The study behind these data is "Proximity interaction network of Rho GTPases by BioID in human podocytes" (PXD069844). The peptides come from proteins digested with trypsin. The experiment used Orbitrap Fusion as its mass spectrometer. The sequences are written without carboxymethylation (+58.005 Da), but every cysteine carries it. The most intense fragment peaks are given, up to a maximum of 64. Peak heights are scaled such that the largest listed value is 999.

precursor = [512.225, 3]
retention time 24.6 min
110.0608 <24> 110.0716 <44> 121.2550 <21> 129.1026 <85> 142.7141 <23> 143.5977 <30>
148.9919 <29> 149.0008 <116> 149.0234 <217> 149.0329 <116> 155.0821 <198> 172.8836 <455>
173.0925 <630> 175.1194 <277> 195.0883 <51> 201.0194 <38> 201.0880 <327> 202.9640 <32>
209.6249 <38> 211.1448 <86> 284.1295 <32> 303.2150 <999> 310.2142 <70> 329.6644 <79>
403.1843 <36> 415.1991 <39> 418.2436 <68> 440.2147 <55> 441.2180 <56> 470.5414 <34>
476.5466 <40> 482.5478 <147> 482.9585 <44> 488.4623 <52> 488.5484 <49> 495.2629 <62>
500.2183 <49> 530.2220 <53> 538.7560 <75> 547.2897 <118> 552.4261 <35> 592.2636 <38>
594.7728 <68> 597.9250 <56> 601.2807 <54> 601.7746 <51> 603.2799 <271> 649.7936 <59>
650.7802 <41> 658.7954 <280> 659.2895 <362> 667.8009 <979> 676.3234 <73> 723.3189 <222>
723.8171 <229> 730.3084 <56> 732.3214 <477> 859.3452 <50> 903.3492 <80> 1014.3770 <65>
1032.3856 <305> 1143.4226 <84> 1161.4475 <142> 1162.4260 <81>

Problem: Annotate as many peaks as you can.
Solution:
y1+ +R: 175.1194
y2+ +K: 303.2150
y3+ +D: 418.2436
y3++: 209.6249
y4+ +E: 547.2897
y5+ +E: 676.3234
y6++ +E: 403.1843
y8++ +RD: 538.7560
y9++ +E: 603.2799
y10++ +E: 667.8009
y11++ +E: 732.3214
y11+++: 488.5484
b2+ +AE: 201.0880
b6+: 730.3084
b7+ +E: 859.3452
y2-NH3++: 143.5977
y5-H2O++: 329.6644
y9-NH3++: 594.7728
y10-H2O++: 658.7954
y10-NH3++: 659.2895
y11-H2O++: 723.3189
y11-NH3++: 723.8171
a2+: 173.0925
int EER: 415.1991
int EERD: 530.2220

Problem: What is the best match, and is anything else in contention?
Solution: AEEERDEEEDKR
Conf.: confident